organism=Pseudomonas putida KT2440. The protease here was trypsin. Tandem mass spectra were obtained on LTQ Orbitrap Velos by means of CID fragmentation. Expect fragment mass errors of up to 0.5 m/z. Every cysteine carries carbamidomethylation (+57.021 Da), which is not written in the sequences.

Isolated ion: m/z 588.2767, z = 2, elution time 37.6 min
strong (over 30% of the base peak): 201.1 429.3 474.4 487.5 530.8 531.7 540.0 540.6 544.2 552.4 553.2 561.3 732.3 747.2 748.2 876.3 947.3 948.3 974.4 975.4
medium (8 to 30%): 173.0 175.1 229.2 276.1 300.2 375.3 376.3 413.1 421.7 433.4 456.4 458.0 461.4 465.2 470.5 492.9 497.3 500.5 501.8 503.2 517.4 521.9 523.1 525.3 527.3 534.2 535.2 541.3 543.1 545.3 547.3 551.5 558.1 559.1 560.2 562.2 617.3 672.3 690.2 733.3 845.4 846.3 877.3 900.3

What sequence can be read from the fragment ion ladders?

The 2+ precursor ion, m/z 588.2767, has neutral mass 1174.539 Da.

For the y series, read from the C-terminus and start from water plus a proton (19.018):
y1 175.1: +156.1 = R
y2 276.1: +101.0 = T
y? 561.3: +285.2 = perhaps E + R, or V + W (order unknown)
y? 690.2: +128.9 = E
y? 747.2: +57.0 = G
y? 876.3: +129.1 = E
y? 947.3: +71.0 = A
From the last y ion up to MH+: 228.2 = perhaps D + L/I, or E + V, or M + P, or N + N (order unknown)

b series, read from the N-terminus, starting from a proton (1.007):
b2 229.2: +228.2 = perhaps D + L/I, or E + V, or M + P, or N + N (order unknown)
b3 300.2: +71.0 = A
b4 429.3: +129.1 = E
b? 672.3: +243.0 = perhaps D + K/Q, or E + N, or G + W, or R + S (order unknown)
b? 900.3: +228.0 = perhaps D + L/I, or E + V, or M + P, or N + N (order unknown)
Delta mass, final b ion to full peptide (MH+ minus water): 257.2 = perhaps A + W, or C(+57.02) + P, or E + K/Q, or R + T (order unknown)

Given the precursor mass, the b ion at 672.3 and the y ion at 561.3 break bonds that are 57.0 apart: G

Partial sequence: [228.2]AEGEG[228.0]TR.

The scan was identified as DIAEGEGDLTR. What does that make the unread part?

The gap of 228.2 is DI, calculated 228.111.
The gap of 228.0 is DL, calculated 228.111.
Whole peptide: calculated 1174.547 Da, measured 1174.539.

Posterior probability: 0.99
Ion assignments: 175.1 [y1]; 201.1 [a2]; 229.2 [b2]; 276.1 [y2]; 300.2 [b3]; 429.3 [b4]; 474.4 [y9++]; 530.8 [y10++]; 561.3 [y5]; 562.2 [y5 13C]; 672.3 [b7]; 690.2 [y6]; 747.2 [y7]; 748.2 [y7 13C]; 876.3 [y8]; 877.3 [y8 13C]; 900.3 [b9]; 947.3 [y9]; 948.3 [y9 13C]